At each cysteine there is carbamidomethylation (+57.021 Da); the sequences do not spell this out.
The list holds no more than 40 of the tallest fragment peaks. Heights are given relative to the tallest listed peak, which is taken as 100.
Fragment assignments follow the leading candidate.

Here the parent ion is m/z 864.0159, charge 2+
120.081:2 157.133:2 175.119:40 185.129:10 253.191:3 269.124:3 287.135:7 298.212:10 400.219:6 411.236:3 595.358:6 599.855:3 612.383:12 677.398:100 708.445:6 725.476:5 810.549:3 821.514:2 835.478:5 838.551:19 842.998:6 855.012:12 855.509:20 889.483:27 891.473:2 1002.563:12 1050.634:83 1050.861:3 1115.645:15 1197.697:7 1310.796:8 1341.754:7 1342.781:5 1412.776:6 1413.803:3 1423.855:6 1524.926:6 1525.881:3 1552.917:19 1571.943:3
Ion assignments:
y5 677.398
b10 1050.634
y1 175.119
y7 889.483
parent-NH3^2+ 855.509
b8 838.551
b14 1552.917
y9 1115.645
parent-H2O^2+ 855.012
y8 1002.563
b6 612.383
b2 185.129
b3 298.212
b12 1310.796
y11-NH3 1341.754
b11 1197.697
y2-NH3 287.135
y12-NH3 1412.776
b13 1423.855
y3-NH3 400.219
b6-NH3 595.358
b7-NH3 708.445
b7 725.476
y13-NH3 1525.881
a2 157.133
F immonium 120.081
Call: LALASRLLPDFLLER (prob. 99%)
Formula: C80H135N21O21
Mass error: +1.8 ppm
Share of listed intensity explained: 90%
Bond coverage: 10 of 14
Neutral mass: 1726.017 Da

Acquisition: The material is from Homo sapiens. For digestion, trypsin was used. Fragmented by HCD.